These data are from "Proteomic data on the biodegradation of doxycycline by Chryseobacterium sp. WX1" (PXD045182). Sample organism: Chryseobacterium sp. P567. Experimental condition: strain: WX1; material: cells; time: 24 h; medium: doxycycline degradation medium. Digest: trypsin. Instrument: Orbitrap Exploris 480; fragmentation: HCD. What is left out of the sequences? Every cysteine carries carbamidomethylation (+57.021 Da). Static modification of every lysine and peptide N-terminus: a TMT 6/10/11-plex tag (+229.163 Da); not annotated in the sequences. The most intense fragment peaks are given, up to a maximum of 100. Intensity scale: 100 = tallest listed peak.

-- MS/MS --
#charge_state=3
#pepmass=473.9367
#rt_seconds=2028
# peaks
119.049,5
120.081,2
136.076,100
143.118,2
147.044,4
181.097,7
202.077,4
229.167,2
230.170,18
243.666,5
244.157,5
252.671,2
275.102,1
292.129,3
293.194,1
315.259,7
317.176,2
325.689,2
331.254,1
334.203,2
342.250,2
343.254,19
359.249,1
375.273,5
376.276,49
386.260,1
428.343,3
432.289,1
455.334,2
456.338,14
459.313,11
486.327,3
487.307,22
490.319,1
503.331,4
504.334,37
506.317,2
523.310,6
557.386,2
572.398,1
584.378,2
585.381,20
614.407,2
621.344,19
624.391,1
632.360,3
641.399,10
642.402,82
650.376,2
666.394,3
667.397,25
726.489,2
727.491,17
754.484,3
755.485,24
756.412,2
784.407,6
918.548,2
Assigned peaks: 136.076 -> imm Y | 230.170 -> intact tag | 315.259 -> a1 | 343.254 -> b1 | 359.249 -> y1-NH3 | 376.276 -> y1 | 459.313 -> y2-CH4SO | 506.317 -> b2 | 523.310 -> y2 | 572.398 -> y3-CH4SO | 621.344 -> b3 | 756.412 -> a4 | 784.407 -> b4
Possible sequences:
1) IYDYIM[Oxidation]K | 99%
Formula: C61[13C]8H108N10[15N]2O17S; Monoisotopic mass: 1418.7885 Da; Precursor error: -0.2 ppm; Matched intensity: 41%; Backbone bonds with an ion: 6 of 6; Neutral mass: 1418.788 Da; Order taken from the database: none